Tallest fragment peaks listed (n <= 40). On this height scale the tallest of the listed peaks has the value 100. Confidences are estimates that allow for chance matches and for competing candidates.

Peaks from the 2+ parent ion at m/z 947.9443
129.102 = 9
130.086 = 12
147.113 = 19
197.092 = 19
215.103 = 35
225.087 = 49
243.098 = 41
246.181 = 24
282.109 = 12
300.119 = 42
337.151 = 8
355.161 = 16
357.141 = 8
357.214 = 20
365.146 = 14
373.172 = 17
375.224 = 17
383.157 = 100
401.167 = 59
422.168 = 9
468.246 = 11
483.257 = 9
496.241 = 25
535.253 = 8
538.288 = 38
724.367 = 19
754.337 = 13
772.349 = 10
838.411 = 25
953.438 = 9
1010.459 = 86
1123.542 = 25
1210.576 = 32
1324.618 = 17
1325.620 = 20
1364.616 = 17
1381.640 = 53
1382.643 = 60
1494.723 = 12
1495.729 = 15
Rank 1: [Acetyl]-AEGTLGNSIGDNWYEVK 0.85
Modified residues: acetylation on the N-terminus
Mass error: -0.2 ppm
Backbone bonds with an ion: 15 of 16
Precursor neutral mass: 1893.874 Da
What each peak is:
129.102: y1-H2O
130.086: y1-NH3
147.113: y1
215.103: a2
225.087: b2-H2O
243.098: b2
246.181: y2
282.109: b3-H2O
300.119: b3
357.214: y3-H2O
373.172: a4
375.224: y3
383.157: b4-H2O
401.167: b4
496.241: b5-H2O
538.288: y4
724.367: y5
754.337: b8-H2O
772.349: b8
838.411: y6
953.438: y7
1010.459: y8
1123.542: y9
1210.576: y10
1324.618: y11
1325.620: y11 13C
1364.616: y12-NH3
1381.640: y12
1382.643: y12 13C
1494.723: y13
1495.729: y13 13C

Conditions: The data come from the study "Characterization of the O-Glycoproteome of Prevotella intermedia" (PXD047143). Organism of origin: Prevotella intermedia ATCC 25611 = DSM 20706. Conditions of this sample: strain: ATCC 25611. Cleaved with trypsin. MS used: Orbitrap Fusion Lumos.